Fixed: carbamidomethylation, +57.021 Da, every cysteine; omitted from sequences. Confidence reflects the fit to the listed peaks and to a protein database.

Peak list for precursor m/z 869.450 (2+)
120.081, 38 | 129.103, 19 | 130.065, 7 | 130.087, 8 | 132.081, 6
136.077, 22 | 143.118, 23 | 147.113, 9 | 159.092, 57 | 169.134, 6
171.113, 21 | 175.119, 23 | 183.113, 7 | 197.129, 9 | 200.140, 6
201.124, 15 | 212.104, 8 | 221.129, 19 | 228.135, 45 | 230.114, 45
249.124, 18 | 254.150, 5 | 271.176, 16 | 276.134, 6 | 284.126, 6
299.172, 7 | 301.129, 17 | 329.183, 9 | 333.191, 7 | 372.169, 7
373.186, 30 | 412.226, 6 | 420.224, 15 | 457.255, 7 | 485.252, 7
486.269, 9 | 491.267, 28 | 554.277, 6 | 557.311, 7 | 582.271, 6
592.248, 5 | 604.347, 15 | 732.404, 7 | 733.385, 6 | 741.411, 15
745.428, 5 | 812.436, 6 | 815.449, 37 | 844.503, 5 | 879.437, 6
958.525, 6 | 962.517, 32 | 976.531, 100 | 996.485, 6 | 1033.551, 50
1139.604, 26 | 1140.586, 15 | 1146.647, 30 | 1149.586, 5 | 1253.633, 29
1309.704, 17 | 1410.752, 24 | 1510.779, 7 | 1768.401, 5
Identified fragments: y1 +K (147.11), y2 +W (333.19), y3 +S (420.22), y4 +A (491.27), y5 +I (604.35), y6 +Q (732.40), y8 +PF (976.53), y10 +NY (1253.63), b2 +GI (171.11), b3 +G (228.14), b4 +A (299.17), b5 +W (485.25), y1-H2O (129.10), y1-NH3 (130.09), y8-H2O (958.53), b6-NH3 (582.27), a2 (143.12), a3 (200.14), a4 (271.18), a5 (457.26), internal-FQ (276.13), internal-WN (301.13), internal-AWN (372.17), internal-PFQ (373.19), internal-PFQI (486.27), internal-PFQIA (557.31), imm(F) (120.08), imm(Y) (136.08), imm(W) (159.09)
Match: GIGAWNYPFQIASWK, 0.90
PTMs: none; Elemental formula: C85H116N20O20; Cleavages seen: 11 of 14; From protein: 4-trimethylaminobutyraldehyde dehydrogenase (ALDH9A1, P49189); Species: Homo sapiens; Order not fixed by the main ion series: G1-I2, N6-Y7, P8-F9

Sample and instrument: Sampled organism(s): Homo sapiens. Experimental condition: material: colon mucosa biopsy (sigmoid); clinical group: ulcerative colitis (non-inflamed tissue); method: nanoLC C18, Q Exactive Plus, positive DDA, label-free. The spectra were recorded with HCD fragmentation.